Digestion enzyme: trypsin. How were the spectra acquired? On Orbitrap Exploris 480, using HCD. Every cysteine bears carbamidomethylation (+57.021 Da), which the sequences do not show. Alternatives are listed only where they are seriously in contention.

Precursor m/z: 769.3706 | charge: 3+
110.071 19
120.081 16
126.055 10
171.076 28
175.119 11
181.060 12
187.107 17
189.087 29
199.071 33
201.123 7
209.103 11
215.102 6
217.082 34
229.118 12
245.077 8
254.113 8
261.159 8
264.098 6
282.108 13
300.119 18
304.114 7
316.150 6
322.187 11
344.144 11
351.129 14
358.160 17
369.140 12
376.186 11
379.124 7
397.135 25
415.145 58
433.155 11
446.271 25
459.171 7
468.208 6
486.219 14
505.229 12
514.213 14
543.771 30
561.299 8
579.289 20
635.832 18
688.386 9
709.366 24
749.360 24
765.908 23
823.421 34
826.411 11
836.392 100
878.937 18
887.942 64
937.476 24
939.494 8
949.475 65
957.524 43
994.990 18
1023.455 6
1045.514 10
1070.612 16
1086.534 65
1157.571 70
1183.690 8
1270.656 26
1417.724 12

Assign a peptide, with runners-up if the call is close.
ESTDVEDLFIAHISGMDTVAR - confident

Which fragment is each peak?
110.071: H immonium; 120.081: F immonium; 175.119: y1; 187.107: internal DV-28; 189.087: a2; 199.071: b2-18; 201.123: internal IS; 209.103: internal AH; 215.102: internal DV; 217.082: b2; 229.118: internal VE; 245.077: internal ED; 261.159: internal LF; 300.119: b3-18; 304.114: internal STD; 316.150: internal TDV; 322.187: internal IAH; 344.144: internal DVE; 358.160: internal EDL; 376.186: internal DLF; 415.145: b4-18; 433.155: b4; 446.271: y4; 459.171: internal DVED; 505.229: internal EDLF; 514.213: b5-18; 543.771: y10(2+); 561.299: y5; 579.289: y11(2+); 635.832: y12(2+); 709.366: y13(2+); 749.360: y7; 765.908: y14(2+); 823.421: y15(2+); 836.392: y8; 878.937: y16-18(2+); 887.942: y16(2+); 937.476: y17(2+); 949.475: y9; 994.990: y18(2+); 1045.514: y19(2+); 1086.534: y10; 1157.571: y11; 1270.656: y12; 1417.724: y13

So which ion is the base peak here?
m/z 836.392: y8, the last 8 residues (SGMDTVAR), charge 1+.

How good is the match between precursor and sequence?
The theoretical value, m/z 769.3705, yields a relative error of +0.1 ppm.

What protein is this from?
Xylose isomerase (BnaC09g32660D, A0A078GKV7, Brassica napus), residues 400 to 420; the same sequence is also encoded elsewhere (other genes: 3).

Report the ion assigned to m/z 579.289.
m/z 579.289: y11(2+), the last 11 residues (AHISGMDTVAR), charge 2+.